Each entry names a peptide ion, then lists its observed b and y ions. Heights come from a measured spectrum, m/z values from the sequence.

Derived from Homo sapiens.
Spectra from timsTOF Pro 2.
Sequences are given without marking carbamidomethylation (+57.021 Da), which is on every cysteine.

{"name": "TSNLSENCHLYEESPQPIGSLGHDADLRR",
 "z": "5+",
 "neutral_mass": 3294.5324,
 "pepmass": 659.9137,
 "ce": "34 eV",
 "Mz": [303.130, 444.304, 503.246, 598.810, 630.368, 632.289, 655.352, 660.288, 703.879, 724.809, 745.395, 816.434, 1319.568],
 "int": [856, 529, 735, 999, 677, 502, 830, 555, 798, 560, 396, 254, 602],
 "annotation": ["b(3)", "y(3)", "b(5)", "y(11) 2+", "y(5)", "b(6)", "y(12) 2+", "b(11) 2+", "y(13) 2+", "b(12) 2+", "y(6)", "y(15) 2+", "b(11)"]}

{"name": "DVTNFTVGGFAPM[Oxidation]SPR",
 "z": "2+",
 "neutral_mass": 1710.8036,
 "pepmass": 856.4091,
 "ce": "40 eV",
 "Mz": [215.103, 430.193, 506.239, 577.262, 603.292, 674.329, 678.309, 777.378, 821.397, 834.399, 878.419, 891.421, 935.440, 1034.509, 1109.526, 1135.556, 1282.625],
 "int": [609, 162, 594, 524, 872, 189, 378, 575, 359, 332, 559, 301, 999, 509, 440, 262, 486],
 "annotation": ["b(2)", "b(4)", "y(4)", "b(5)", "y(5)", "y(6)", "b(6)", "b(7)", "y(7)", "b(8)", "y(8)", "b(9)", "y(9)", "y(10)", "b(11)", "y(11)", "y(12)"]}

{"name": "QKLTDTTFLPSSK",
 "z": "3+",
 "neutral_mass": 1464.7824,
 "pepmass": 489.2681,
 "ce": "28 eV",
 "Mz": [234.145, 321.177, 370.245, 418.230, 531.314, 586.320, 669.369, 678.382, 779.430, 788.415, 880.477, 935.483, 995.504],
 "int": [900, 662, 584, 571, 752, 407, 522, 999, 526, 403, 428, 584, 703],
 "annotation": ["y(2)", "y(3)", "b(3)", "y(4)", "y(5)", "b(5)", "y(12) 2+", "y(6)", "y(7)", "b(7)", "y(8)", "b(8)", "y(9)"]}